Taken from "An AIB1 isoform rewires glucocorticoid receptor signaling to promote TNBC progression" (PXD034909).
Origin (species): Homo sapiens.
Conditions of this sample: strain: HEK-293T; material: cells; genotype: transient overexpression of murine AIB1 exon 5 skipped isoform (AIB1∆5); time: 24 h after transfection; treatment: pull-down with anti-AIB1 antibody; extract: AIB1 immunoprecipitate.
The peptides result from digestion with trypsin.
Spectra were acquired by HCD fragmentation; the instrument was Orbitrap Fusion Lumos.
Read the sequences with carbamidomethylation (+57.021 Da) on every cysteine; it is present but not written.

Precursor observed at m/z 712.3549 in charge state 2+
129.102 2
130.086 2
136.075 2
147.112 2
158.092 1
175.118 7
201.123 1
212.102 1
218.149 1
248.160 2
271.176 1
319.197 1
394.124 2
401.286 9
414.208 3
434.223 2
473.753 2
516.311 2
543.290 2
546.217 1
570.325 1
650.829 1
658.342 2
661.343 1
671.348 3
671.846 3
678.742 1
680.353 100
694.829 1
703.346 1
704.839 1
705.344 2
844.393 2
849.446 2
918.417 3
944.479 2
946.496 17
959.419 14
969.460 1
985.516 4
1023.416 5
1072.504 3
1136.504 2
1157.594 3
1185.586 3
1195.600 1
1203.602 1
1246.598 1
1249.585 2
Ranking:
* SSM[+15.9949]RPGFEDIIR (almost certain, 99%)
Modifications: oxidation on M3
Calculated monoisotopic mass: 1422.6925 Da
Mass error: +1.9 ppm
Intensity explained: 78%
Backbone bonds with an ion: 6 of 11
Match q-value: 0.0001
Species: Homo sapiens
Observed mass: 1422.695 Da
Explained peaks:
- p-CH4SO++, 680.353
- y8, 946.496
- b9-CH4SO, 959.419
- y3, 401.286
- y1, 175.118
- b9, 1023.416
- b4-CH4SO, 414.208
- b11-CH4SO, 1185.586
- b10-CH4SO, 1072.504
- y7, 849.446
- y4, 516.311
- b10, 1136.504
- y9-NH3++, 543.290
- b11, 1249.585
- y8++, 473.753
- b8-CH4SO, 844.393
- y2-NH3, 271.176
- p-H2O++, 703.346
- y1-NH3, 158.092
- internal PGFED, 546.217